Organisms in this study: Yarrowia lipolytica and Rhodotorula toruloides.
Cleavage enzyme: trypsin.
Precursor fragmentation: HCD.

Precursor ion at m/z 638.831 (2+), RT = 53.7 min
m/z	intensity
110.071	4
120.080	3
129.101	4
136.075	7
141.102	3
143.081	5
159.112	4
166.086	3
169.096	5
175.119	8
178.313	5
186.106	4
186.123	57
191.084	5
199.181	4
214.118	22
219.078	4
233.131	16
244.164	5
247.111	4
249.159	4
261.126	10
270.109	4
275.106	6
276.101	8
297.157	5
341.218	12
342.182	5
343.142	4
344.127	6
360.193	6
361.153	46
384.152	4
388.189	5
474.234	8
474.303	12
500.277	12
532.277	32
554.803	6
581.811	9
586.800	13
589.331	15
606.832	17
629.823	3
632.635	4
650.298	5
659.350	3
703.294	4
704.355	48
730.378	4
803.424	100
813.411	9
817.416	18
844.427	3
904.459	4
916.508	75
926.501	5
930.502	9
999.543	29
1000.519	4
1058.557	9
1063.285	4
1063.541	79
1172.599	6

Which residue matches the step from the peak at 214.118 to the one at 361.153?
With a residue mass of 147.035, methionine (M) with oxidation matches the gap of 147.035.

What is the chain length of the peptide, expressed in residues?
Number of residues: 11.

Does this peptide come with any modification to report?
Yes. On the peptide: oxidation on M3.

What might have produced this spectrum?
NVM[+15.9949]IVDDSIVR
Conf.: confident
Other candidates: none

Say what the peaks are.
y7 at 803.424 | y9 at 1063.541 | y8 at 916.508 | a2 at 186.123 | y6 at 704.355 | b3 at 361.153 | y9^2 at 532.277 | y9-CH4SO at 999.543 | b2 at 214.118 | precursor-CH4SO^2 at 606.832 | int M[+15.9949]I-CO at 233.131 | y5 at 589.331 | y4 at 474.303 | y9-CH4SO^2 at 500.277 | int M[+15.9949]I at 261.126 | y10^2 at 581.811 | b4 at 474.234 | y1 at 175.119 | int VM[+15.9949]I at 360.193 | b3-NH3 at 344.127 | b3-CH4SO at 297.157 | int VM[+15.9949] at 247.111 | b3-H2O at 343.142 | precursor-H2O^2 at 629.823

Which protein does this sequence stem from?
Amidophosphoribosyltransferase (RHTO0S_07e06106g, A0A061AZL1, Rhodotorula toruloides), residues 367 to 377; the same sequence is also encoded elsewhere (other genes: 2).

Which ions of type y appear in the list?
y1, y4, y5, y6, y7, y8, y9 and y10.

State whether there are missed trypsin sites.
None were missed.

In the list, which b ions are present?
b2, b3 and b4.